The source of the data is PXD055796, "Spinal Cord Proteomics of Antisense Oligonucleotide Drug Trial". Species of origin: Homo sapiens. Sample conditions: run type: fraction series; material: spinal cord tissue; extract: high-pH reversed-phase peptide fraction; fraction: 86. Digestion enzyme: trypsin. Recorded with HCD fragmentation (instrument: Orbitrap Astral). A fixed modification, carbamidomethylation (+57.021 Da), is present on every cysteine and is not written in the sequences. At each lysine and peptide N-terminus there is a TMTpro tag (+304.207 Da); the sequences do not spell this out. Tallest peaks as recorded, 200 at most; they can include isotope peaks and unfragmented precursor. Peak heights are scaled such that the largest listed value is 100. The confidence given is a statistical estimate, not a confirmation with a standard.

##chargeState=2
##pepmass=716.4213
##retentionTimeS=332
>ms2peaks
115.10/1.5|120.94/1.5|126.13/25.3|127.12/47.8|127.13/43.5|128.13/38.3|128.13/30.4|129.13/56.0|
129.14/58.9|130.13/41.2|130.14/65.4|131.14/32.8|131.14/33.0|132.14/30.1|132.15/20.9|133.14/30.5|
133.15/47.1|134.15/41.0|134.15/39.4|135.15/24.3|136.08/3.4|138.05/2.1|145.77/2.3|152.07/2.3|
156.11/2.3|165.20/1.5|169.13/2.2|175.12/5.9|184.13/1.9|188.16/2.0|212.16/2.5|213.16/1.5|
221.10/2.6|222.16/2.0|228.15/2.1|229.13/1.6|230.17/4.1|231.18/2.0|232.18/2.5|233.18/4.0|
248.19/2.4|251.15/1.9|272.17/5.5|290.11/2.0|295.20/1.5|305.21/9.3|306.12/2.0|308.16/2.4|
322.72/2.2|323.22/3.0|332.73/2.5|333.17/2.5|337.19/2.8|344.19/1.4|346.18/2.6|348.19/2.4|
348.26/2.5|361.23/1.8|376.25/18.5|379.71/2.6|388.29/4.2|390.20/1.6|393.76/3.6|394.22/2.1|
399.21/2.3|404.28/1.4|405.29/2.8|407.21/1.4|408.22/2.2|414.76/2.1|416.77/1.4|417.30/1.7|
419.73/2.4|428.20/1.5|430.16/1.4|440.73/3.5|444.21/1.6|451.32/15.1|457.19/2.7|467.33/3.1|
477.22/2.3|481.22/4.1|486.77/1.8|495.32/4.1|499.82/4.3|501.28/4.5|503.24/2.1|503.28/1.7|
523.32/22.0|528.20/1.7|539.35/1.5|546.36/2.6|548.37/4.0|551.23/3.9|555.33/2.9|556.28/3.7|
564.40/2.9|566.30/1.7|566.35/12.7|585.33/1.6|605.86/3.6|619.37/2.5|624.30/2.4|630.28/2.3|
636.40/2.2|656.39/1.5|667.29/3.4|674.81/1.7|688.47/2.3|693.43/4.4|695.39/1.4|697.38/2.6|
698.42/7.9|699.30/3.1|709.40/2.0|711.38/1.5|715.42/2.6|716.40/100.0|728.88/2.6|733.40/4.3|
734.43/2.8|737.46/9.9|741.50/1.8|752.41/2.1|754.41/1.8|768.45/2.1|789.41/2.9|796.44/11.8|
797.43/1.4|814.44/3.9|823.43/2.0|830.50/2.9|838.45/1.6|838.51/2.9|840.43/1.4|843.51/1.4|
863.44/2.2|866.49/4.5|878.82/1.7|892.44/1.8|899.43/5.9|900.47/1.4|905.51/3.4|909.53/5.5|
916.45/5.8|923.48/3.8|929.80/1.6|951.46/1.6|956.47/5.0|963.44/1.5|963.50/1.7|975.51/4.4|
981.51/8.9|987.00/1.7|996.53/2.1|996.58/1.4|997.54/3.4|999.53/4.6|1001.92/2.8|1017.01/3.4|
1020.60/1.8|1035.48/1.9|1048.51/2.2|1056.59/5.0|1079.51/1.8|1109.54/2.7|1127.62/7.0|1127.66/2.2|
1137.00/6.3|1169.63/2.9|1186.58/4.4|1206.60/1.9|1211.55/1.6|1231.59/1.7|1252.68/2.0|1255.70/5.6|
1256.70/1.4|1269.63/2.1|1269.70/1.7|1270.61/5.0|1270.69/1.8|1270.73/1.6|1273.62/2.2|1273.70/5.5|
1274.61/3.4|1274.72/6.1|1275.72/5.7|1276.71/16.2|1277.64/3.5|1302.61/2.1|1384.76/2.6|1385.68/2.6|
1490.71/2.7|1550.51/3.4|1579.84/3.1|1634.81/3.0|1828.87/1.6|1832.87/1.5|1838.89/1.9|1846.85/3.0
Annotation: 451.32 [y1 +K], 566.35 [y2 +D], 695.39 [y3 +E], 796.44 [y4 +T], 909.53 [y5 +I], 1056.59 [y6 +F], 376.25 [b1 +A], 523.32 [b2 +F], 636.40 [b3 +I], 737.46 [b4 +T], 866.49 [b5 +E], 981.51 [b6 +D], 390.20 [y4-NH3^2], 963.50 [b6-H2O], 348.26 [a1], 495.32 [a2], 305.21 [intact tag], 126.13 [reporter], 127.12 [reporter], 127.13 [reporter], 128.13 [reporter], 128.13 [reporter], 129.13 [reporter], 129.14 [reporter], 130.13 [reporter], 130.14 [reporter], 131.14 [reporter], 131.14 [reporter], 132.14 [reporter], 132.15 [reporter], 133.14 [reporter], 133.15 [reporter], 134.15 [reporter], 134.15 [reporter], 135.15 [reporter]
What it could be:
1) AFITEDK - firm
PTMs: only the fixed ones
Monoisotopic mass: 1430.8266 Da
Error: +1.0 ppm
Share of listed intensity explained: 60%
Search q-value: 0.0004
Taxon: Homo sapiens